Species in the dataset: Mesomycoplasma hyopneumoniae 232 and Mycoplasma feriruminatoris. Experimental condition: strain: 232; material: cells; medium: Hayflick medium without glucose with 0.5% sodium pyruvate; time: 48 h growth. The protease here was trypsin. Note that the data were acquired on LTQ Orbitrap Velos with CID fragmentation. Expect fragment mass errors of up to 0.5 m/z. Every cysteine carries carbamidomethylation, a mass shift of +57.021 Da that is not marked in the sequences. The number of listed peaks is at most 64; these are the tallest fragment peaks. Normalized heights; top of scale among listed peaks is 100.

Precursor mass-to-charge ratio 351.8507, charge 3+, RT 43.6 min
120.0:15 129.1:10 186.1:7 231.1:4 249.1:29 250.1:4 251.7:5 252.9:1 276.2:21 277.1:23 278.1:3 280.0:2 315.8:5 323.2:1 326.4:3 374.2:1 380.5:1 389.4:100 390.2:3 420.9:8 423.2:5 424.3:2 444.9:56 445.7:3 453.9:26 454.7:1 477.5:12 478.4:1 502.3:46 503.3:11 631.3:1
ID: FEFKPETR (firm, 99%)
Modifications: none; Chemical formula: C49H72N12O14; Calculated mass: 1052.5291 Da; Explained intensity: 82%; Backbone bonds with an ion: 5 of 7; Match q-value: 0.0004; Protein match: Uncharacterized protein (mhp385, Q600R9); Protein positions: 487-494; Protein's organism: Mesomycoplasma hyopneumoniae; Stretches of unproven order: P5-E6, T7-R8
Peaks accounted for: 276.2 -> y2, 502.3 -> y4, 251.7 -> y4²⁺, 315.8 -> y5²⁺, 389.4 -> y6²⁺, 453.9 -> y7²⁺, 277.1 -> b2, 444.9 -> y7-H2O²⁺, 249.1 -> a2, 120.0 -> Imm-F, 503.3 -> y4 isotope